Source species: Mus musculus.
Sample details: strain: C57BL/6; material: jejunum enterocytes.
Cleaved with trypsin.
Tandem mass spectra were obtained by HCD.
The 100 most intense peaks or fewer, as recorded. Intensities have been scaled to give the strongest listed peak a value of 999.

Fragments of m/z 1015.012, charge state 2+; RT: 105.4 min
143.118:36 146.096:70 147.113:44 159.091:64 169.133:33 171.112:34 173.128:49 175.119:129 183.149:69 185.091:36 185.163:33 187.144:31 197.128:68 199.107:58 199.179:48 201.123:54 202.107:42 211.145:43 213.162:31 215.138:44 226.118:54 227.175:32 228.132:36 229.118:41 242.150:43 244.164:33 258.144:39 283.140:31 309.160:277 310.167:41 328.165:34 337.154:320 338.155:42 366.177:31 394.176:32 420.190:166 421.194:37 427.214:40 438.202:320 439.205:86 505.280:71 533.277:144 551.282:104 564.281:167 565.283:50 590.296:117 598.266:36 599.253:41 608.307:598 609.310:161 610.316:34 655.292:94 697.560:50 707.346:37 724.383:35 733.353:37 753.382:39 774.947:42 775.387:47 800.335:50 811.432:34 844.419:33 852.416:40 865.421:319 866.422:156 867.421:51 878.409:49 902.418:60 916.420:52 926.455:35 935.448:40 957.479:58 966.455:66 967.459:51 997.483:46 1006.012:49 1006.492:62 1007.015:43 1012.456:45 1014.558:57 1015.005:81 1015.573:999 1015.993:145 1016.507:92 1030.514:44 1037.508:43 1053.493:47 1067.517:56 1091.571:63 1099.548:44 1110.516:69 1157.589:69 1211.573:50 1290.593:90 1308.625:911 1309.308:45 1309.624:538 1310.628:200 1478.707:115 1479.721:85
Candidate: (+26.02)-YFTLGLPTGSTPLGC(+57.02)YQK
Estimated confidence: 90%
Mods: an acetaldehyde adduct on the N-terminus and carbamidomethylation on C15; Monoisotopic mass: 2028.0026 Da; Cleavages seen: 13 of 17; Source protein: Glucosamine-6-phosphate deaminase 1 (Gnpda1, O88958); Residues: 34-51; Neutral mass: 2028.009 Da; Order not shown by the fragments: Y1-F2, P12-L13, C15-Q17
What each peak is: 143.118 int LG-CO, 147.113 y(1), 171.112 int LG, 183.149 int LP-CO, 187.144 int TL-CO, 197.128 int TL-H2O, 199.107 int PT, 211.145 int LP, 215.138 int TL, 258.144 y(2)-NH3, 309.160 a(2), 337.154 b(2), 338.155 b(2) iso1, 420.190 b(3)-H2O, 421.194 b(3)-H2O iso1, 438.202 b(3), 439.205 b(3) iso1, 533.277 b(4)-H2O, 551.282 b(4), 590.296 b(5)-H2O, 598.266 y(4), 608.307 b(5), 609.310 b(5) iso1, 610.316 b(5) iso2, 655.292 y(5), 865.421 y(7), 866.422 y(7) iso1, 867.421 y(7) iso2, 966.455 y(8), 967.459 y(8) iso1, 1006.012 prec-H2O++, 1006.492 prec-NH3++, 1015.005 prec++, 1053.493 y(9), 1110.516 y(10), 1211.573 y(11), 1290.593 y(12)-H2O, 1308.625 y(12), 1309.624 y(12) iso1, 1310.628 y(12) iso2, 1478.707 y(14), 1479.721 y(14) iso1